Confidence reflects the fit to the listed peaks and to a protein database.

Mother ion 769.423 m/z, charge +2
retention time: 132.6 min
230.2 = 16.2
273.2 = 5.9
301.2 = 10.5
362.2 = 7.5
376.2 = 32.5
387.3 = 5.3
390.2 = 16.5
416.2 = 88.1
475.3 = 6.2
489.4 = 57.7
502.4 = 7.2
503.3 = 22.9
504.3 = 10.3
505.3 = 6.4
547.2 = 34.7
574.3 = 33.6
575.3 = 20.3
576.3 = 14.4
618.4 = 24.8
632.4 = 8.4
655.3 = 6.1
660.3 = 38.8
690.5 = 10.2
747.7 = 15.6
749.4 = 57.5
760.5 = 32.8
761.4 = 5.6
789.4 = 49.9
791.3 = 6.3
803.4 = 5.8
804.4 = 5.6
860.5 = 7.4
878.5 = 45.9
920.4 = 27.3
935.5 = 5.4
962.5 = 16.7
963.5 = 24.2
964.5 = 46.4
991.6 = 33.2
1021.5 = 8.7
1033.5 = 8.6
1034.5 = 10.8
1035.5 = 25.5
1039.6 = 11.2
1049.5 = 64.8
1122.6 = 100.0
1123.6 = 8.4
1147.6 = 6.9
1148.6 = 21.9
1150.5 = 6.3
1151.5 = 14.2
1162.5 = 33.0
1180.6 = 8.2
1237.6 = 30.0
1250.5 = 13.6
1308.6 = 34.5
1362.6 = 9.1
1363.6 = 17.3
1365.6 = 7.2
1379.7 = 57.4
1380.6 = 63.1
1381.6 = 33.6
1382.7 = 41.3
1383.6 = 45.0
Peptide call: (+229.16)-ADMLEMELK(+229.16)
Reliability: confident, 99%
Mods: a TMT 6/10/11-plex tag on the N-terminus and a TMT 6/10/11-plex tag on K9
Calculated monoisotopic mass: 1536.8297 Da
Backbone bonds with an ion: 8 of 8
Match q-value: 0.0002
Protein: Mitotic spindle assembly checkpoint protein MAD1 (MAD1L1, Q9Y6D9)
Position in protein: 470-478
Precursor neutral mass: 1536.831 Da
Matched peaks:
273.2: a1
301.2: b1
376.2: y1
416.2: b2
489.4: y2
547.2: b3
618.4: y3
632.4: a4
660.3: b4
749.4: y4
760.5: prec-H2O^2
789.4: b5
860.5: y5-H2O
878.5: y5
920.4: b6
991.6: y6
1021.5: a7
1049.5: b7
1122.6: y7
1123.6: y7 13C
1162.5: b8
1237.6: y8

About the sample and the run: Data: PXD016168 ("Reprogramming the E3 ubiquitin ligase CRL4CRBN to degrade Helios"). The sample was obtained from Homo sapiens. Enzymatic digestion was performed using trypsin. Fragment spectra were generated by CID and measured on Orbitrap Fusion Lumos. The fragment scans are low resolution (about ±0.5 m/z).